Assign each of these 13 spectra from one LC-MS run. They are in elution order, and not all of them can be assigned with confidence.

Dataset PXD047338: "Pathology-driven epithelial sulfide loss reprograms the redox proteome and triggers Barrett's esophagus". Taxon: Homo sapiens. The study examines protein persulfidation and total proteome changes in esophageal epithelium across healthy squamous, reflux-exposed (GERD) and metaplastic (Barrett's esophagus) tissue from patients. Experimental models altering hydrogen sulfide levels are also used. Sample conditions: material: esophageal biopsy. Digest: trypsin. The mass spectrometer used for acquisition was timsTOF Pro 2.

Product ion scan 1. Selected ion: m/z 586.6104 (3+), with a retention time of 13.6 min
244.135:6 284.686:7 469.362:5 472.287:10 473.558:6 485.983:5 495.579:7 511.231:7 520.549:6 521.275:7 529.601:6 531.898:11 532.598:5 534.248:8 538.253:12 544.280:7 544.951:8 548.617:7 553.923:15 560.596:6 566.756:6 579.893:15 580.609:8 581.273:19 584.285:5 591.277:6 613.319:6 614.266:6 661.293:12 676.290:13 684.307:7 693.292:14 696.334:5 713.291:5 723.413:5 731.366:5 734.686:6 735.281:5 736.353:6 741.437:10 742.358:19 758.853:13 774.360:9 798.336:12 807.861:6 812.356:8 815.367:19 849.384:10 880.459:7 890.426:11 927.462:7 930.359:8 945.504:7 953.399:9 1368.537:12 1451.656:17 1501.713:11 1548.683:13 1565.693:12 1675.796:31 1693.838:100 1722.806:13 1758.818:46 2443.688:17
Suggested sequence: KNKEQLSDMM(diox)M(ox)INK
P(correct): 0.35
Alternatives: anything else (prob. 0.65)
Ions assigned:
521.275 → y4
580.609 → parent-H2O^3
684.307 → y5
723.413 → b6-H2O
741.437 → b6
815.367 → y13^2
930.359 → y7

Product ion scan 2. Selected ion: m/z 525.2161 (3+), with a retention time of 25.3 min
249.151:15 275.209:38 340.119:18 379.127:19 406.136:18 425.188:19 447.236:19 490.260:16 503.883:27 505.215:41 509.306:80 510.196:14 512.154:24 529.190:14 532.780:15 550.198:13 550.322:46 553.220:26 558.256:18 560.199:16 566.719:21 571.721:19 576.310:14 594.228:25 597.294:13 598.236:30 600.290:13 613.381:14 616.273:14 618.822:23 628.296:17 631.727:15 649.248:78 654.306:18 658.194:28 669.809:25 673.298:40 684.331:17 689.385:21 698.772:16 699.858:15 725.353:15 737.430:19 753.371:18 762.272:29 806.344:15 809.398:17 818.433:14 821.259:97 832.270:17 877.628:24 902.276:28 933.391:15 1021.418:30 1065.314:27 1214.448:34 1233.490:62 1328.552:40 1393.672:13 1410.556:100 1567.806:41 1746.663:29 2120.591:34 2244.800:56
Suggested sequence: YLM(ox)EEDEDAYKK, carrying an aluminium ion in place of three protons (+23.958 Da) at an undetermined site
P(correct): 0.90
Alternatives: none in contention
Taxon: Homo sapiens
Ions assigned:
275.209 → y2
503.883 → parent-CH4SO^3
509.306 → y4
566.719 → y9-H2O^2
649.248 → y10^2
753.371 → y6
821.259 → b6
1021.418 → y8
1065.314 → b8
1410.556 → y11

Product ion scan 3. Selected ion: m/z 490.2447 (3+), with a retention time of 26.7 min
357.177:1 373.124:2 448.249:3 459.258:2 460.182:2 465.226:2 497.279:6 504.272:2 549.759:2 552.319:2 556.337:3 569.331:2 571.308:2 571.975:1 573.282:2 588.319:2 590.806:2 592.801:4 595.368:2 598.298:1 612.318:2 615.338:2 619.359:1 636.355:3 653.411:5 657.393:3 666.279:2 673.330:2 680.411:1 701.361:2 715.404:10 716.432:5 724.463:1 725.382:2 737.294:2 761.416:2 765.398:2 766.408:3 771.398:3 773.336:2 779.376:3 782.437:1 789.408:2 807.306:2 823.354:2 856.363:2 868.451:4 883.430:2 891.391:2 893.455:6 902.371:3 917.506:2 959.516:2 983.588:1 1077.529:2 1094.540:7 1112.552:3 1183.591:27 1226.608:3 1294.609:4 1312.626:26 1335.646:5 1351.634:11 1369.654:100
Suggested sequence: VGEAW(ox)QERPGAPR
P(correct): 0.75
Alternatives: anything else (prob. 0.25)
Ions assigned:
357.177 → b4
460.182 → int. W(ox)QE
497.279 → y5
636.355 → y6-NH3
765.398 → y7-NH3
893.455 → y8-NH3
1094.540 → y9-H2O
1112.552 → y9
1183.591 → y10
1294.609 → b12
1312.626 → y11
1351.634 → y12-H2O
1369.654 → y12

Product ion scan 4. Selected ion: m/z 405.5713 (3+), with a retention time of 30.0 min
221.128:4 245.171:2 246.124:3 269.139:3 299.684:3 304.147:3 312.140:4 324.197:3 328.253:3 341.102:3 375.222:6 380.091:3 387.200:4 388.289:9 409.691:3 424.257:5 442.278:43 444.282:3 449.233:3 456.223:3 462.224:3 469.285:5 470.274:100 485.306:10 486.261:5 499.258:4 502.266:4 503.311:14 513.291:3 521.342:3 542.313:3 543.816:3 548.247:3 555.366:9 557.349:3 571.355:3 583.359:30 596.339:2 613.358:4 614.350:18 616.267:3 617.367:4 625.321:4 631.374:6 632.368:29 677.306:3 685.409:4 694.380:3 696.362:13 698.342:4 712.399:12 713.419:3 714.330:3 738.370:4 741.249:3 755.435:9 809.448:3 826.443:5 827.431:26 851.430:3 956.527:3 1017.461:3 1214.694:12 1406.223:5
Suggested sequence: LRAEIEN(deam)IKK
P(correct): 0.45
Alternatives: anything else (prob. 0.55)
Ions assigned:
324.197 → b3-NH3
388.289 → y3
442.278 → a4
470.274 → b4
486.261 → int. EN(deam)IK
503.311 → y4
542.313 → y9-H2O^2
555.366 → a5
583.359 → b5
614.350 → y5-H2O
632.368 → y5
694.380 → b6-H2O
712.399 → b6
827.431 → b7

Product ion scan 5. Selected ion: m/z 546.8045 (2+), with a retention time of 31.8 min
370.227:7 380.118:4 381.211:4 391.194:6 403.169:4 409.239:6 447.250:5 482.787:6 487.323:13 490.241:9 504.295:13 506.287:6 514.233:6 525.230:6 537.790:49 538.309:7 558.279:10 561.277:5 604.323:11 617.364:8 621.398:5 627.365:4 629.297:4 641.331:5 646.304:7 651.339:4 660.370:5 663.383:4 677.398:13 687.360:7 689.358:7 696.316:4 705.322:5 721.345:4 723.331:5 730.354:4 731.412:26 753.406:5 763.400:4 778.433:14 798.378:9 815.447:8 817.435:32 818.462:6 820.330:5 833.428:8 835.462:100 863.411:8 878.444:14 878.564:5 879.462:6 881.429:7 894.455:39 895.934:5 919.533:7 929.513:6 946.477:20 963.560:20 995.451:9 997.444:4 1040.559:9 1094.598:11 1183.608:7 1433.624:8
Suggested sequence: EKGTW(kyn)VQLK
P(correct): 0.90
Alternatives: none in contention
Elemental formula: C49H81N13O15; Theoretical neutral mass: 1091.5975 Da; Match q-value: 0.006; Taxon: Homo sapiens
Ions assigned:
381.211 → y6-NH3^2
391.194 → int. TW(kyn)V
409.239 → y7-H2O^2
487.323 → y4
660.370 → y5-NH3
677.398 → y5
778.433 → y6
833.428 → b7
835.462 → y7
963.560 → y8

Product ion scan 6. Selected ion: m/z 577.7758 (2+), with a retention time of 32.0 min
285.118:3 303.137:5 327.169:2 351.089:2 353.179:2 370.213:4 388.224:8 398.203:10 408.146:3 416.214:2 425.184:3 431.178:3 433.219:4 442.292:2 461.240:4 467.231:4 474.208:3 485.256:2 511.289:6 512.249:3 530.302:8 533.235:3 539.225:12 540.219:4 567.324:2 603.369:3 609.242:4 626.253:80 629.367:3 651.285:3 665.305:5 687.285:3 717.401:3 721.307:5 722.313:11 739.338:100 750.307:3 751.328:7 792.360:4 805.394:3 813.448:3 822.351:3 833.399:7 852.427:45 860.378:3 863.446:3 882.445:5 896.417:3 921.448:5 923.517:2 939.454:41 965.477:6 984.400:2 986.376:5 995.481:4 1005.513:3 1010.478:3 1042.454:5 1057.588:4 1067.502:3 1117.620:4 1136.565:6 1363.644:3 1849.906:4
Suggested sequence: SGASLLSNM(diox)SR
P(correct): 0.85
Alternatives: anything else (prob. 0.15)
Elemental formula: C44H79N15O19S; Theoretical neutral mass: 1153.5397 Da; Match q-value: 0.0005; Taxon: Homo sapiens
Ions assigned:
285.118 → b4-H2O
398.203 → b5-H2O
416.214 → b5
425.184 → y3
511.289 → b6-H2O
539.225 → y4
626.253 → y5
722.313 → y6-NH3
739.338 → y6
852.427 → y7
921.448 → y8-H2O
939.454 → y8
1010.478 → y9
1067.502 → y10

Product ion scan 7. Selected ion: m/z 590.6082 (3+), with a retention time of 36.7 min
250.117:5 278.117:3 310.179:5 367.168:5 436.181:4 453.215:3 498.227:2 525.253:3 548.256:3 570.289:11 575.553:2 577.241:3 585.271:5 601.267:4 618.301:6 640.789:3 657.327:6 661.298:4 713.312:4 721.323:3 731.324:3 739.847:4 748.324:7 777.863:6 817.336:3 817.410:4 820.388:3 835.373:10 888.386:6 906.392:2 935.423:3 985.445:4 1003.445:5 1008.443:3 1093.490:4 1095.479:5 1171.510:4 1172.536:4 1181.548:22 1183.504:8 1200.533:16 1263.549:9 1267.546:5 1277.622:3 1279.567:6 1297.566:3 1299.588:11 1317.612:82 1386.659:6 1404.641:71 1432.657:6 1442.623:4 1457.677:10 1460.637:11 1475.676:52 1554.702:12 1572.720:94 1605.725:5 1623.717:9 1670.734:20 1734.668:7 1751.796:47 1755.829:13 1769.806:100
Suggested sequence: none found

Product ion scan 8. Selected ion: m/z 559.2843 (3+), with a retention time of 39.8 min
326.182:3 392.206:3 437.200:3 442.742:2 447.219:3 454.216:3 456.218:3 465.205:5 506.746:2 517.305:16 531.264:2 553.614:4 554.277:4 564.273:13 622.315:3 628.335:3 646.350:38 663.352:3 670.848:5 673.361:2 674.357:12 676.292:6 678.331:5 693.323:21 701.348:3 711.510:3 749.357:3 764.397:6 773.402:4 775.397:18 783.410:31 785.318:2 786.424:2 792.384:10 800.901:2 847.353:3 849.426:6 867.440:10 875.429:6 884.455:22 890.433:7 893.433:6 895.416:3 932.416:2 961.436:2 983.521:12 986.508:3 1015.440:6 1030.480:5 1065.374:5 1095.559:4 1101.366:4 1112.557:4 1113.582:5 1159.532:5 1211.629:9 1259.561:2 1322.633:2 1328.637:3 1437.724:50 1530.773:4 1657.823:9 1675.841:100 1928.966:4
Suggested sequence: not identified

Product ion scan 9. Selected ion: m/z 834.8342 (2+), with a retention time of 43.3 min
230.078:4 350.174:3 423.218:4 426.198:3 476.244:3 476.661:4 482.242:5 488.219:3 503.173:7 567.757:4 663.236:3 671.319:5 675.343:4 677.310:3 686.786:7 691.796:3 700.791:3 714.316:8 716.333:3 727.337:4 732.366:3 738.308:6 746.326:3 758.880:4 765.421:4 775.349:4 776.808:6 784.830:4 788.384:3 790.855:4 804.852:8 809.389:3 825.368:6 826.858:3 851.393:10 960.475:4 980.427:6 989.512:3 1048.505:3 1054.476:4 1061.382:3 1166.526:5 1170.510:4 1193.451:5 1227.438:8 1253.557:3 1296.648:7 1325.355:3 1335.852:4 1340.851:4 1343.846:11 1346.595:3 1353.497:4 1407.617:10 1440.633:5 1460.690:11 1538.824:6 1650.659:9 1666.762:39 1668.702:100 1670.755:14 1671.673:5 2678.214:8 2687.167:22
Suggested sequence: NN(deam)GESWELM(ox)DSAGNK
P(correct): 0.80
Alternatives: N(deam)NGESWELM(ox)DSAGNK (prob. 0.05); anything else (prob. 0.15)
Taxon: Homo sapiens
Ions assigned for the first candidate:
230.078 → b2
426.198 → y8^2
476.244 → y5
503.173 → b5
691.796 → y12^2
738.308 → y7
851.393 → y8
980.427 → y9
1061.382 → b9-NH3
1166.526 → y10
1193.451 → b10
1253.557 → y11

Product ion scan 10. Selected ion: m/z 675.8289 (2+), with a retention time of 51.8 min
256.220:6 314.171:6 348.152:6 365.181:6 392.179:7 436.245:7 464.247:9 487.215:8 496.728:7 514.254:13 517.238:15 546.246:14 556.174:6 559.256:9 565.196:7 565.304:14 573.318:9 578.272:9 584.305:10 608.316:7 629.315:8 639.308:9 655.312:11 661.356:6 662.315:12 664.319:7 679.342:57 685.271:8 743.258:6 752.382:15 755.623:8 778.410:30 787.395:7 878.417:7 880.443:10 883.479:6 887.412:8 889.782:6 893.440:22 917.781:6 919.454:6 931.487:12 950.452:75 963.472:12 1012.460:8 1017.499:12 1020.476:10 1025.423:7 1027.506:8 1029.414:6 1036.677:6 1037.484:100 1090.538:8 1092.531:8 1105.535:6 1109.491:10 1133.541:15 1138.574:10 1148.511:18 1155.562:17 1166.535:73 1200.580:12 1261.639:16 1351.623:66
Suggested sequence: ALESGDVNTVW(diox)K
P(correct): 0.90
Alternatives: none in contention
Elemental formula: C58H91N15O22; Theoretical neutral mass: 1349.6463 Da; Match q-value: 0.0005; Taxon: Homo sapiens
Ions assigned:
314.171 → b3
348.152 → y2-NH3
365.181 → y2
464.247 → y3
565.304 → y4
662.315 → y5-NH3
679.342 → y5
778.410 → y6
887.412 → b9
893.440 → y7
950.452 → y8
1020.476 → y9-NH3
1037.484 → y9
1148.511 → y10-H2O
1166.535 → y10

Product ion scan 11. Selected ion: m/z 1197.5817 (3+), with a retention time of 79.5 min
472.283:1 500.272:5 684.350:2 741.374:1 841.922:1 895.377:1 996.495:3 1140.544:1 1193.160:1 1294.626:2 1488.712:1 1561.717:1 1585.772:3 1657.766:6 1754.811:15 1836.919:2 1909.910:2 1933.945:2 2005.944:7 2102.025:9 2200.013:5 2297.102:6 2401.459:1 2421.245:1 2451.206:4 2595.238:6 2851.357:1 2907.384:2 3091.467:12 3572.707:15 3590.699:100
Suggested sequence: no reliable match

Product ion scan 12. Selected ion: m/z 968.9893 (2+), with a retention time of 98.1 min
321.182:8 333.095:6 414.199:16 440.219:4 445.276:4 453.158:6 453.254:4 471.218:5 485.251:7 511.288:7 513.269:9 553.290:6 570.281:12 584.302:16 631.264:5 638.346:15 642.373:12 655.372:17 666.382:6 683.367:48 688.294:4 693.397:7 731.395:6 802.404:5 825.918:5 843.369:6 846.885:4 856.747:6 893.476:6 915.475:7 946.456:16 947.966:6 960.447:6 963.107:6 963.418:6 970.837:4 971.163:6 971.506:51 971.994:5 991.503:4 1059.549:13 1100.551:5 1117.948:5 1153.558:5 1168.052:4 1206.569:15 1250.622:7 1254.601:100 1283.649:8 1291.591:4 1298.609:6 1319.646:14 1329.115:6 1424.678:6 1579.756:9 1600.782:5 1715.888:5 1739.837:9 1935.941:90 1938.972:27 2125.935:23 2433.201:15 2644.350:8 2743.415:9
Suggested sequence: VVADGAGLPGEDW(kyn)VFVSSK
P(correct): 0.30
Alternatives: anything else (prob. 0.70)
Ions assigned:
321.182 → y3
513.269 → b6
570.281 → b7
666.382 → y6
683.367 → b8
688.294 → int. PGEDW(kyn)V
1254.601 → y11
1424.678 → y13

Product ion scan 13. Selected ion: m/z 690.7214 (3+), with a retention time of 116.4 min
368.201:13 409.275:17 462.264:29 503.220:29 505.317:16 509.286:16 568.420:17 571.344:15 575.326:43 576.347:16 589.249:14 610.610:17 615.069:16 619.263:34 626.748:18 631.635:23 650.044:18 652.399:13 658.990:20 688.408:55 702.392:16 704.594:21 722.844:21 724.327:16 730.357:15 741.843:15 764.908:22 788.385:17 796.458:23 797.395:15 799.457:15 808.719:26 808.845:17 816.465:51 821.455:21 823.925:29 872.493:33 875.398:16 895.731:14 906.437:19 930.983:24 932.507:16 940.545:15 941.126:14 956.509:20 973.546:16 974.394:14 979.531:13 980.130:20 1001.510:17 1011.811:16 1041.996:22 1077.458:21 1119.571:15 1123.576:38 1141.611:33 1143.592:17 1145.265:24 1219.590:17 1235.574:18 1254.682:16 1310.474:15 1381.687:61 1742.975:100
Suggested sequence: LDVFARPASPSLQLLPW(kyn)R
P(correct): 0.35
Alternatives: anything else (prob. 0.65)
Ions assigned:
575.326 → y4
652.399 → int. PSLQLL
688.408 → y5
702.392 → b6
796.458 → b15-NH3^2
799.457 → b7
816.465 → y6
1123.576 → b11-H2O
1141.611 → b11
1254.682 → b12
1742.975 → y15